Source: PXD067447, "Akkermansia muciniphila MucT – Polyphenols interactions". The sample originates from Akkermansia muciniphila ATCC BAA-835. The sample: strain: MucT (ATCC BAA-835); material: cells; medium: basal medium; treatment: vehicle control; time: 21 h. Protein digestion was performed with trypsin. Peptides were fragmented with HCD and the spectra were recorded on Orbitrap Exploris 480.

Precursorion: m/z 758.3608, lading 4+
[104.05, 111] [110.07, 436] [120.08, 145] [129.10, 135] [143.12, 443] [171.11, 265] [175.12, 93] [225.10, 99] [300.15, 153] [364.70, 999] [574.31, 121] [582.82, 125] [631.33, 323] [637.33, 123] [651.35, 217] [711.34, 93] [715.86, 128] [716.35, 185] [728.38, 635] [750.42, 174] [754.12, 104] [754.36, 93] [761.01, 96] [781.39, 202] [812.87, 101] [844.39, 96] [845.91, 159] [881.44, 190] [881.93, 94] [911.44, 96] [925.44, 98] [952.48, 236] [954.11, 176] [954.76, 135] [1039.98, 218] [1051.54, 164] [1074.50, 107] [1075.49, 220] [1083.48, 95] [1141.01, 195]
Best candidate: AVELSHIMADDSAEMEHLVSHPGAAWAR, probability 0.99
Modified residues: none
Formula: C130H200N38O42S2
Monoisotopic mass: 3029.4124 Da
Explained intensity: 74%
Bonds covered: 16 of 27
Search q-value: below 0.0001
Precursor neutral mass: 3029.414 Da
Assignments:
[104.05, 111] [imm M] [110.07, 436] [imm H] [120.08, 145] [none] [129.10, 135] [none] [143.12, 443] [a2] [171.11, 265] [b2] [175.12, 93] [y1] [225.10, 99] [SH internal] [300.15, 153] [b3] [364.70, 999] [y7 2+] [574.31, 121] [y5] [582.82, 125] [y11 2+] [631.33, 323] [y6] [637.33, 123] [b6] [651.35, 217] [y12 2+] [711.34, 93] [none] [715.86, 128] [none] [716.35, 185] [none] [728.38, 635] [y7] [750.42, 174] [b7] [754.12, 104] [none] [754.36, 93] [none] [761.01, 96] [y21 3+] [781.39, 202] [y14 2+] [812.87, 101] [none] [844.39, 96] [y23 3+] [845.91, 159] [y15 2+] [881.44, 190] [none] [881.93, 94] [none] [911.44, 96] [none] [925.44, 98] [none] [952.48, 236] [none] [954.11, 176] [y26 3+] [954.76, 135] [none] [1039.98, 218] [b19 2+] [1051.54, 164] [y10] [1074.50, 107] [none] [1075.49, 220] [y20 2+] [1083.48, 95] [none] [1141.01, 195] [y21 2+]